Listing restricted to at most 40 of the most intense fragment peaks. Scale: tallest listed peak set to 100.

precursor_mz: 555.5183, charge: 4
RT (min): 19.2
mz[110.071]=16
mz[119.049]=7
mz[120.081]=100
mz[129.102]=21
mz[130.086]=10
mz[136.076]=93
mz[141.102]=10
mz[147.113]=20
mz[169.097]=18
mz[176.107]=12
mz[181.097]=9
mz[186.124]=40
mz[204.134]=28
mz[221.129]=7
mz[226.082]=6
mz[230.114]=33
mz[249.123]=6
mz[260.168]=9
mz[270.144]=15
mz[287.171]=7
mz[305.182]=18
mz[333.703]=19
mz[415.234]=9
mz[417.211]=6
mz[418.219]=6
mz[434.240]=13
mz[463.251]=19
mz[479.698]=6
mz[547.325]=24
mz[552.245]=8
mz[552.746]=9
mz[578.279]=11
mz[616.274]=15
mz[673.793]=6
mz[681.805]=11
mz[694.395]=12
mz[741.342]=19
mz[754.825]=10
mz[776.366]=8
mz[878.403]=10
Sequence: (+57.02)-FTKIFYNQQNHYDGTTGK
Conf.: 0.50
Other possibilities: FTK(+57.02)IFYNQQNHYDGTTGK, probability 0.35
Too few site-determining ions to place the modification firmly.
Observed mass: 2218.044 Da
Peak labels, taking the likeliest candidate:
mz[110.071]=16 (Imm-H)
mz[119.049]=7 (n/a)
mz[120.081]=100 (Imm-F)
mz[129.102]=21 (y1-H2O)
mz[130.086]=10 (y1-NH3)
mz[136.076]=93 (Imm-Y)
mz[141.102]=10 (n/a)
mz[147.113]=20 (y1)
mz[169.097]=18 (n/a)
mz[176.107]=12 (n/a)
mz[181.097]=9 (n/a)
mz[186.124]=40 (y2-H2O)
mz[204.134]=28 (y2)
mz[221.129]=7 (n/a)
mz[226.082]=6 (n/a)
mz[230.114]=33 (n/a)
mz[249.123]=6 (n/a)
mz[260.168]=9 (n/a)
mz[270.144]=15 (n/a)
mz[287.171]=7 (y3-H2O)
mz[305.182]=18 (y3)
mz[333.703]=19 (n/a)
mz[415.234]=9 (n/a)
mz[417.211]=6 (b3-NH3)
mz[418.219]=6 (n/a)
mz[434.240]=13 (b3)
mz[463.251]=19 (y5)
mz[479.698]=6 (n/a)
mz[547.325]=24 (b4)
mz[552.245]=8 (y10-NH3++)
mz[552.746]=9 (y10-NH3++ M+1)
mz[578.279]=11 (y6)
mz[616.274]=15 (y11-NH3++)
mz[673.793]=6 (n/a)
mz[681.805]=11 (y12++)
mz[694.395]=12 (b5)
mz[741.342]=19 (y7)
mz[754.825]=10 (y13-NH3++)
mz[776.366]=8 (n/a)
mz[878.403]=10 (y8)

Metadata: Digestion enzyme: trypsin. Note that the instrument was Q Exactive.